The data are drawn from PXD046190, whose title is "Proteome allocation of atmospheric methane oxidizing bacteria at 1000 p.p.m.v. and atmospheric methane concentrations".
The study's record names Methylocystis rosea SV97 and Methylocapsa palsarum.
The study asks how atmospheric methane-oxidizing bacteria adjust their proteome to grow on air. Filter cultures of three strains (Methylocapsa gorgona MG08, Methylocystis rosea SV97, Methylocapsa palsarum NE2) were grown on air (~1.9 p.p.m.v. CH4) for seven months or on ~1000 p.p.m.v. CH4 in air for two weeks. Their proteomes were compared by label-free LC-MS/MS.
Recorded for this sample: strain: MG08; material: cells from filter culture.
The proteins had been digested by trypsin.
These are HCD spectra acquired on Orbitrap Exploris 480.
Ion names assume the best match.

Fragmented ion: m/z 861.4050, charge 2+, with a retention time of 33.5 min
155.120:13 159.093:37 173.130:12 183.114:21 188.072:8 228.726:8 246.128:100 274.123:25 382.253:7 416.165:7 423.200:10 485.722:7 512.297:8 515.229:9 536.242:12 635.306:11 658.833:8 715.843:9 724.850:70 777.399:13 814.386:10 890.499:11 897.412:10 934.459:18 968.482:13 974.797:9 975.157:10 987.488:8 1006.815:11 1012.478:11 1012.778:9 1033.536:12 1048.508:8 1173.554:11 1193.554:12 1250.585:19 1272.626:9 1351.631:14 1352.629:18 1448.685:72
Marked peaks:
mz,ion
536.242,y4
635.306,y5 +V
934.459,y8 +AEV
1033.536,y9 +V
1193.554,y10 +C(cam)
1250.585,y11 +G
1351.631,y12 +T
1448.685,y13 +P
724.850,y13^2+
274.123,b2 +C(cam)L
715.843,y13-18^2+
246.128,a2
416.165,PTGC(cam) internal
515.229,PTGC(cam)V internal
1352.629,y12 M+1
Best match: C(cam)LPTGC(cam)VAEVVMEEK
Chance of being right: 0.99
Precursor mass error: +7.0 ppm
Share of listed intensity explained: 59%
Bonds covered: 8 of 14
Organism: Methylocapsa palsarum
Observed mass: 1720.795 Da
Stretches of unproven order: C1-L2, A8-V10, M12-K15